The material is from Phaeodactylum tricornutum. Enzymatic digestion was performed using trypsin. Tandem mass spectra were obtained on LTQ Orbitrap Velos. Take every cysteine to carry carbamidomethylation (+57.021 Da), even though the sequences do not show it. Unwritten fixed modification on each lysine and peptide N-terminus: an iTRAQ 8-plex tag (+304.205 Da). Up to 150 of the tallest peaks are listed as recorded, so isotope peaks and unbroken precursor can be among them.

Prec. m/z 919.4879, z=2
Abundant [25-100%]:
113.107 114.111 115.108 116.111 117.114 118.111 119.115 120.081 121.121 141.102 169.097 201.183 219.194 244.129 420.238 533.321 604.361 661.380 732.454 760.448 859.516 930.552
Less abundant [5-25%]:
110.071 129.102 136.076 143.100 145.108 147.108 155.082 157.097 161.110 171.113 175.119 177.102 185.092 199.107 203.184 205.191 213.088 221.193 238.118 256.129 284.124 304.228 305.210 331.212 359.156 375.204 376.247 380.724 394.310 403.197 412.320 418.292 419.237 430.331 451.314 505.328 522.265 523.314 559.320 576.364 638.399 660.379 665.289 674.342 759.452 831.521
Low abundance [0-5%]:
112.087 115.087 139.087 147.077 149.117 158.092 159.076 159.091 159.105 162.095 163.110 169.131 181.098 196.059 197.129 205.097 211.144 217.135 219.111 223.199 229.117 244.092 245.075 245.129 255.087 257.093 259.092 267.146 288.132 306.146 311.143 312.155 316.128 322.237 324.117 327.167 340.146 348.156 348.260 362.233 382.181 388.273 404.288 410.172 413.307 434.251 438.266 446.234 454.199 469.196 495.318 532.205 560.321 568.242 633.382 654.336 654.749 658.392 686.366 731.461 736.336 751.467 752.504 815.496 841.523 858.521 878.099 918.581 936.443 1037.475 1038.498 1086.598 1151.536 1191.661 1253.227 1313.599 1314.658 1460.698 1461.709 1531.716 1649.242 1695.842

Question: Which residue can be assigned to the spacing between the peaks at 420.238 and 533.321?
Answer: They sit 113.083 apart, and that matches leucine or isoleucine (L/I) (residue mass 113.084).

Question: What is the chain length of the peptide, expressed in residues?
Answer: Peptide length = 16 residues.

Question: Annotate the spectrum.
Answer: 760.448 (b5+), 244.129 (y3+), 661.380 (b4+), 420.238 (b1+), 113.107 (reporter ion), 116.111 (reporter ion), 117.114 (reporter ion), 121.121 (reporter ion), 859.516 (b6+), 114.111 (reporter ion), 119.115 (reporter ion), 115.108 (reporter ion), 169.097 (int AP), 930.552 (b7+), 118.111 (reporter ion), 732.454 (a5+), 604.361 (b3+), 141.102 (int AP-CO), 533.321 (b2+), 213.088 (int DP), 238.118 (int PTG-H2O), 305.210 (cleaved tag), 256.129 (int PTG), 665.289 (int PTGFFD), 403.197 (int PTGF), 185.092 (int DP-CO), 284.124 (int DPA), 359.156 (y4+), 171.113 (int VA), 505.328 (a2+), 831.521 (a6+), 157.097 (int GV), 177.102 (int GF-CO), 576.364 (a3+), 129.102 (int GV-CO), 199.107 (int PT), 306.146 (int TGF), 147.077 (y2+), 410.172 (int FFD), 205.097 (int GF), 181.098 (int PT-H2O), 633.382 (a4+), 159.076 (int TG), 327.167 (int APTG), 288.132 (int TGF-H2O)

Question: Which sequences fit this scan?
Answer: DLAGVVAPTGFFDPAG
Estimated probability: 99%

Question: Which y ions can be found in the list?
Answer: y2, y3 and y4.

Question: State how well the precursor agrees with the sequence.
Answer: Taking 919.4855 as the calculated m/z, the error equals +2.6 ppm.

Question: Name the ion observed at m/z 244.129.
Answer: The peak at m/z 244.129 is y3+: the last 3 residues (PAG), charge 1+.